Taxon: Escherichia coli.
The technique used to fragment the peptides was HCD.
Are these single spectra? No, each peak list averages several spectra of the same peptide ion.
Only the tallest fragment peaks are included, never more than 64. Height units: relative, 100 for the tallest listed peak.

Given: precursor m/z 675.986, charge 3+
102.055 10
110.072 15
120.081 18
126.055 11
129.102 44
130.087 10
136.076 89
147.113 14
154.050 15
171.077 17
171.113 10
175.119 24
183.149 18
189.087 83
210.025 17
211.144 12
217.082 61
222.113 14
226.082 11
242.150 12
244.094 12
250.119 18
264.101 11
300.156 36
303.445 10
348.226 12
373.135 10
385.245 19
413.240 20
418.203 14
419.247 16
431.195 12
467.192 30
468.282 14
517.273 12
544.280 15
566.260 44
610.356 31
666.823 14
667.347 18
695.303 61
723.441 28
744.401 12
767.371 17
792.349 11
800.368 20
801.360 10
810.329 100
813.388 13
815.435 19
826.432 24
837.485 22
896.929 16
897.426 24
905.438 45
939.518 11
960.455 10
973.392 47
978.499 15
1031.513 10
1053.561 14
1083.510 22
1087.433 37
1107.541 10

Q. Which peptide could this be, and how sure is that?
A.
1. SEPIKGDVLNYDEVM(diox)ER (confident, 99%)

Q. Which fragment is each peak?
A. 102.055 [immonium E] | 136.076 [immonium Y] | 175.119 [y1] | 183.149 [internal PI-CO] | 189.087 [a2] | 211.144 [internal PI] | 217.082 [b2] | 467.192 [y3] | 468.282 [internal EPIK] | 566.260 [y4] | 610.356 [internal PIKGDV] | 695.303 [y5] | 800.368 [y13^2] | 810.329 [y6] | 826.432 [b8] | 896.929 [y15-NH3^2] | 897.426 [y15-NH3^2+i] | 905.438 [y15^2] | 939.518 [b9] | 973.392 [y7] | 1053.561 [b10] | 1087.433 [y8]